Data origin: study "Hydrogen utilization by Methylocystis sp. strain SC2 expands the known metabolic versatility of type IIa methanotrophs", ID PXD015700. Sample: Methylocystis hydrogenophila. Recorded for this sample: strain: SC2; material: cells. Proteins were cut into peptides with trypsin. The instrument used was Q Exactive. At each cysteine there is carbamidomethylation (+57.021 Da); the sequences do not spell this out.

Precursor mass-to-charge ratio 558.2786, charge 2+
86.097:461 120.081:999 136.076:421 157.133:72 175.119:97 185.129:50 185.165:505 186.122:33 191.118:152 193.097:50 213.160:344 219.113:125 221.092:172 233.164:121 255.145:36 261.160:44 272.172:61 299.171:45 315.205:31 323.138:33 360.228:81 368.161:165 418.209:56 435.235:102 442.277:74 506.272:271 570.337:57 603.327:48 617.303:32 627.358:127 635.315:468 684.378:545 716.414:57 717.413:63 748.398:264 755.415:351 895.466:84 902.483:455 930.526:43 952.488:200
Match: YGFIEAPYR
Reliability: 0.95
Mods: none; Elemental formula: C54H74N12O14; Monoisotopic mass: 1114.5447 Da; Precursor mass error: -1.9 ppm; Explained intensity: 54%; Bonds covered: 7 of 8; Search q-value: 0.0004; Order taken from the database: P7-Y8
Labelled peaks: 120.081: imm F, 635.315: y5, 86.097: imm L/I, 136.076: imm Y, 506.272: y4, 748.398: y6, 952.488: y8, 221.092: b2, 368.161: b3, 233.164: int. FI-CO, 435.235: y3, 175.119: y1, 895.466: y7, 418.209: y3-NH3, 193.097: a2, 261.160: int. FI, 617.303: y5-H2O